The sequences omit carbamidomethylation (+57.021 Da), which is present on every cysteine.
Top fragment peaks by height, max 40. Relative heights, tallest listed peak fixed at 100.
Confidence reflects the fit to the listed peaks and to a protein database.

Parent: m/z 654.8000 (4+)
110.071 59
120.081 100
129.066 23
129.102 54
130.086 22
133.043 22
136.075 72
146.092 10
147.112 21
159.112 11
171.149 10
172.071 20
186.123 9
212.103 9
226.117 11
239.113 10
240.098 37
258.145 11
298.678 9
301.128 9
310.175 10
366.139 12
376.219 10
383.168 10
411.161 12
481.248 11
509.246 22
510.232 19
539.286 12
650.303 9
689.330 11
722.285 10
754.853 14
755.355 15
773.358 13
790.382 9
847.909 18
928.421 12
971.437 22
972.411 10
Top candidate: QQGNVFSCSVMHEALHNHYTQK isolated at M+1 0.65; or QQGN[+0.9840]VFSCSVMHEALHNHYTQK 0.20
Neutral mass: 2615.171 Da (M+1 peak)
What each peak is under the best match: F immonium at 120.081, Y immonium at 136.075, H immonium at 110.071, y(1)-H2O at 129.102, b(2)-NH3 at 240.098, y(16)²⁺ at 971.437, y(1)-NH3 at 130.086, C(cam) immonium at 133.043, b(5)-H2O at 509.246, y(1) at 147.112, internal GN at 172.071, b(5)-NH3 at 510.232, y(14)²⁺ at 847.909, y(12)²⁺+i at 755.355, y(12)²⁺ at 754.853, y(6)-NH3 at 773.358, b(4)-NH3 at 411.161, y(4) at 539.286, y(11)²⁺ at 689.330, y(2)-NH3 at 258.145, y(5)³⁺ at 226.117, y(3) at 376.219, b(2)-H2O at 239.113, y(6) at 790.382, prec-NH3⁴⁺ at 650.303, internal HY at 301.128

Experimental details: The sample material stems from Homo sapiens. Acquired with HCD fragmentation.